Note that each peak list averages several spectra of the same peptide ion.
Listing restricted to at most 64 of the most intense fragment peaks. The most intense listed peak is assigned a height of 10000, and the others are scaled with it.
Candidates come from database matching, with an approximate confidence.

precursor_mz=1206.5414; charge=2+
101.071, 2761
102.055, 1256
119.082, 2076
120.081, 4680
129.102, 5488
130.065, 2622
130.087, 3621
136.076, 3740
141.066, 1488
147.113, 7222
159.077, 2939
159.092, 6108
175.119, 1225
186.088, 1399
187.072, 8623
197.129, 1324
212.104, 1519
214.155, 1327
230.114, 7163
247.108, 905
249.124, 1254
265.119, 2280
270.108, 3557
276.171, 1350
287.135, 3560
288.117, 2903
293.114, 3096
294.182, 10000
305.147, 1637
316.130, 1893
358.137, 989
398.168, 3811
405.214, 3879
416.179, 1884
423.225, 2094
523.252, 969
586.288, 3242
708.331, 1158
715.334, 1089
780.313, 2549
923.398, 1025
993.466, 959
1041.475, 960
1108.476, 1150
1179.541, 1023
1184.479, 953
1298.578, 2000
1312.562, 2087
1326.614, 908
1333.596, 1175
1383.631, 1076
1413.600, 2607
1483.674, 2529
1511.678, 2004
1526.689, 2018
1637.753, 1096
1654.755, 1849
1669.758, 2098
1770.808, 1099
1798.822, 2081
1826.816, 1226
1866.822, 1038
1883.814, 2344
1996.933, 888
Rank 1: GETQINDQLTGFGQWEYEFK plus a sodium ion in place of a proton (+21.982 Da), site not determined
Estimated confidence: near certain
Protein match: Putative outer membrane porin protein NmpC (nmpC, P21420); Location: 65-84
Ion assignments:
101.071, 2761 immonium Q
102.055, 1256 immonium E
119.082, 2076 n/a
120.081, 4680 immonium F
129.102, 5488 y1-H2O
130.065, 2622 n/a
130.087, 3621 y1-NH3
136.076, 3740 immonium Y
141.066, 1488 n/a
147.113, 7222 y1
159.077, 2939 a2
159.092, 6108 immonium W
175.119, 1225 n/a
186.088, 1399 internal GQ
187.072, 8623 b2
197.129, 1324 n/a
212.104, 1519 internal TQ-H2O
214.155, 1327 n/a
230.114, 7163 internal TQ
247.108, 905 n/a
249.124, 1254 n/a
265.119, 2280 internal YE-CO
270.108, 3557 b3-H2O
276.171, 1350 y2-H2O
287.135, 3560 n/a
288.117, 2903 b3
293.114, 3096 internal YE
294.182, 10000 y2
305.147, 1637 n/a
316.130, 1893 n/a
358.137, 989 internal NDQ
398.168, 3811 b4-H2O
405.214, 3879 y3-H2O
416.179, 1884 b4
423.225, 2094 y3
523.252, 969 n/a
586.288, 3242 y4
708.331, 1158 n/a
715.334, 1089 n/a
780.313, 2549 n/a
923.398, 1025 y6
993.466, 959 n/a
1041.475, 960 n/a
1108.476, 1150 y8
1179.541, 1023 n/a
1184.479, 953 n/a
1298.578, 2000 n/a
1312.562, 2087 y10
1326.614, 908 n/a
1333.596, 1175 n/a
1383.631, 1076 n/a
1413.600, 2607 y11
1483.674, 2529 n/a
1511.678, 2004 n/a
1526.689, 2018 y12
1637.753, 1096 n/a
1654.755, 1849 y13
1669.758, 2098 n/a
1770.808, 1099 n/a
1798.822, 2081 a16
1826.816, 1226 b16
1866.822, 1038 n/a
1883.814, 2344 y15
1996.933, 888 n/a

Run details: Species of origin: Escherichia coli. Precursor fragmentation: HCD.